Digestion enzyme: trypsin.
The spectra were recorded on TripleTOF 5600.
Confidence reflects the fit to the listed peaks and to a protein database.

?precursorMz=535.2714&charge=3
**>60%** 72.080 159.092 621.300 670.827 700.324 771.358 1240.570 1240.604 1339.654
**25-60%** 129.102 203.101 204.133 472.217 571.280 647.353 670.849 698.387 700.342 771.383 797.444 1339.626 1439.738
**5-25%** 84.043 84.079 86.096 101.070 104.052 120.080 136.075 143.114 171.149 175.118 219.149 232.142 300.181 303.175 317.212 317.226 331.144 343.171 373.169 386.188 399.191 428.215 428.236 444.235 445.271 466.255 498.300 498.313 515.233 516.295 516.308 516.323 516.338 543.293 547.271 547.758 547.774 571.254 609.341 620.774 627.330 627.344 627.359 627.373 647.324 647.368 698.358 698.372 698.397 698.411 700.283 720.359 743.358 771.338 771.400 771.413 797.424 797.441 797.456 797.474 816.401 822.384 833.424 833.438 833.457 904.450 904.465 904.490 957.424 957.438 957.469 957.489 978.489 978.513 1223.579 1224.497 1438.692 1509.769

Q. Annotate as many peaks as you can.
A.
* 204.133 = y2 +KG
* 317.212 = y3 +L
* 445.271 = y4 +Q
* 516.308 = y5 +A
* 647.353 = y6 +M
* 833.438 = y7 +W
* 904.465 = y8 +A
* 343.171 = b3 +RAD
* 472.217 = b4 +E
* 571.280 = b5 +V
* 700.324 = b6 +E
* 771.358 = b7 +A
* 386.188 = b7^2
* 957.438 = b8 +W
* 816.401 = y7-NH3
* 571.254 = b10-H2O^2
* 331.144 = internal MAQ
* 72.080 = imm(V)
* 84.043 = imm(E-H2O)
* 84.079 = imm(K-NH3)
* 86.096 = imm(L/I)
* 101.070 = imm(Q)
* 104.052 = imm(M)
* 159.092 = imm(W)

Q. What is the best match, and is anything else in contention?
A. RADEVEAWMAQLKG (near certain, 99%)
Another precursor seems to contribute: AKAAGVEAVVFDRGGNQYAGR (4+), giving y1 175.118, y3 303.175, b6 498.300, b7 627.344, b9 797.444, y8 822.384, y11 1240.570